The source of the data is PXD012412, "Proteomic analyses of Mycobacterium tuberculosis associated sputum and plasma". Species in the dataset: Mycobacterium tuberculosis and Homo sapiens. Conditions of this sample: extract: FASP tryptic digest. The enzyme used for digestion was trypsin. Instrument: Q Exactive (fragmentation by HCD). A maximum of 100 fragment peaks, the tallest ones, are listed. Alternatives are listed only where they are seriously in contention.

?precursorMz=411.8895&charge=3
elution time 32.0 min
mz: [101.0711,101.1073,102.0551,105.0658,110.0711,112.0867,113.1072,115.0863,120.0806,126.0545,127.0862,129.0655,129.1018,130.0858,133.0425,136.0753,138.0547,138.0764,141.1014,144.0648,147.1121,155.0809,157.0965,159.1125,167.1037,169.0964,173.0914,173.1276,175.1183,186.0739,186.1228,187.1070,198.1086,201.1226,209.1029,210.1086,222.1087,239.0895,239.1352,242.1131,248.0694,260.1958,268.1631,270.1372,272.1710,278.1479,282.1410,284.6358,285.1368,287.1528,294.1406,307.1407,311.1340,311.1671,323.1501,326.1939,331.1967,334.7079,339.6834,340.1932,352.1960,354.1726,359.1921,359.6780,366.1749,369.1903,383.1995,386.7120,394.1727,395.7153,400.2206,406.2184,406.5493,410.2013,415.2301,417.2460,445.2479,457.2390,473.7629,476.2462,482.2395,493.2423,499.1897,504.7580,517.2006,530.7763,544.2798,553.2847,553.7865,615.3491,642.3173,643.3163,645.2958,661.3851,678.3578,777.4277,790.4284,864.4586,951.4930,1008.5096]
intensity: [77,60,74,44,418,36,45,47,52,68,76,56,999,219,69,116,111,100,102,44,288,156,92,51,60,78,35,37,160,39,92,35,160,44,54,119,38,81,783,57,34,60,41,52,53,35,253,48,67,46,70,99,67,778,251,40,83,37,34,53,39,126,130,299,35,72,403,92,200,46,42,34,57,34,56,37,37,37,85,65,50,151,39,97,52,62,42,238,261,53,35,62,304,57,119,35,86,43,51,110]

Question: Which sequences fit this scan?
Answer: KPGSSVK[+57.0215]VSC[+57.0215]K [90%]

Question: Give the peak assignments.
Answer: 101.1073 a1, 129.1018 y1-H2O, 130.0858 y1-NH3, 133.0425 Imm-C(cam), 147.1121 y1, 307.1407 y2, 339.6834 y5++, 352.1960 b4-H2O, 369.1903 y10+++, 394.1727 y3, 406.2184 precursor-NH3+++, 457.2390 b5, 476.2462 y8++, 493.2423 y4, 504.7580 y9++, 544.2798 b10++, 553.2847 y10++, 553.7865 y10++ isotope, 678.3578 y5, 777.4277 y6, 864.4586 y7, 951.4930 y8, 1008.5096 y9